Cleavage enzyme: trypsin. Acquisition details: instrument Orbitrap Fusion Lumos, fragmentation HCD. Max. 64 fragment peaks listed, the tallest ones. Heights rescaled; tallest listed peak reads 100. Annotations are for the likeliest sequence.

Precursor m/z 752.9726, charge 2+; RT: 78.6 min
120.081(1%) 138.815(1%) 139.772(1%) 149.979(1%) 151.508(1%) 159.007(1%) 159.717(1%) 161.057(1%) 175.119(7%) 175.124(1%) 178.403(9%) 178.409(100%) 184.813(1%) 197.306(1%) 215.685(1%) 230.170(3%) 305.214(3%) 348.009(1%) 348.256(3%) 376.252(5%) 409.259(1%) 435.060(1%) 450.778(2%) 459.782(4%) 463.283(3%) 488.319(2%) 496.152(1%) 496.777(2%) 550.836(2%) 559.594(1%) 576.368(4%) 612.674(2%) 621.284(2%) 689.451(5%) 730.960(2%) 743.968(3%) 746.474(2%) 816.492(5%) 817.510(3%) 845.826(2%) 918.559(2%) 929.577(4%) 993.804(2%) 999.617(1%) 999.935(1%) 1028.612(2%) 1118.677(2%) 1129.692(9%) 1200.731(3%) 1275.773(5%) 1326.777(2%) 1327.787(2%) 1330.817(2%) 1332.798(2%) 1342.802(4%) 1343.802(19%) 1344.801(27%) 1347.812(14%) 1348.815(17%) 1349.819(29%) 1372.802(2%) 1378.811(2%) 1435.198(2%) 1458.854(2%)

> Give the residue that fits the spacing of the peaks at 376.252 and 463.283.
The separation is 87.031, consistent with serine (S) at residue mass 87.032.

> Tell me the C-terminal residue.
It is arginine (R).

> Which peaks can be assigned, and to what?
| m/z | ion |
|---|---|
| 175.119 | y1+ |
| 488.319 | y4+ |
| 816.492 | y8+ |
| 929.577 | y9+ |
| 1129.692 | y11+ |
| 376.252 | b1+ |
| 463.283 | b2+ |
| 576.368 | b3+ |
| 689.451 | b4+ |
| 746.474 | b5+ |
| 817.510 | b6+ |
| 918.559 | b7+ |
| 1118.677 | b9+ |
| 1330.817 | b11+ |
| 999.617 | b8-H2O+ |
| 348.256 | a1+ |
| 743.968 | precursor-H2O++ |
| 305.214 | cleaved tag |

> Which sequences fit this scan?
(tmtpro)-ASLLGATVTVLR (0.99)

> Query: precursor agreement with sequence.
Computed m/z 752.9727, giving -0.2 ppm error.